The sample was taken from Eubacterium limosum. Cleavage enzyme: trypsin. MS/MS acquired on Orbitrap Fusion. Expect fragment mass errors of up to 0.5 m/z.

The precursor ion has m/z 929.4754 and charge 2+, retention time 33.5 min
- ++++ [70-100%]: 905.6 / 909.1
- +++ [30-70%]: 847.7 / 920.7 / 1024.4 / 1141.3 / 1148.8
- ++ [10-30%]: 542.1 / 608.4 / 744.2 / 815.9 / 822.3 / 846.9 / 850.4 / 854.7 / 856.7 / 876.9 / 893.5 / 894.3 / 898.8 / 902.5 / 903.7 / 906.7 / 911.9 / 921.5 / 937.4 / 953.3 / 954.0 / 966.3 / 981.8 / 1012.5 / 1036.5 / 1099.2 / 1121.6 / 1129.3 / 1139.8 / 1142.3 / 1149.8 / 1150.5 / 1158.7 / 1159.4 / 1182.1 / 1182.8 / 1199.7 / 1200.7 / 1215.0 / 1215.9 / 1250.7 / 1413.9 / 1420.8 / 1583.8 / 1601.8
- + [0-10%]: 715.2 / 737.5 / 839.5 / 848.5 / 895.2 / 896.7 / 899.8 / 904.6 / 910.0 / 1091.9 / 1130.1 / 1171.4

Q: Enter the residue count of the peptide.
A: Length: 16 residues.

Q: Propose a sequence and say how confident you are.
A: KQGMTLYDALEGLYQK [99%]

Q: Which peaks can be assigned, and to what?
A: {"prec-H2O²⁺": 920.7, "y8": 921.5, "y10": 1199.7, "b13": 1420.8, "y14": 1601.8, "y9": 1036.5, "b15²⁺ or y15-H2O²⁺": 856.7, "b14": 1583.8, "y5": 608.4, "b8": 937.4, "y10 13C": 1200.7, "b7": 822.3, "y7": 850.4, "y12": 1413.9, "b10": 1121.6, "b11": 1250.7, "y6": 737.5}

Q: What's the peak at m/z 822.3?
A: What appears at m/z 822.3 is b7, namely the first 7 residues (KQGMTLY), charge 1+.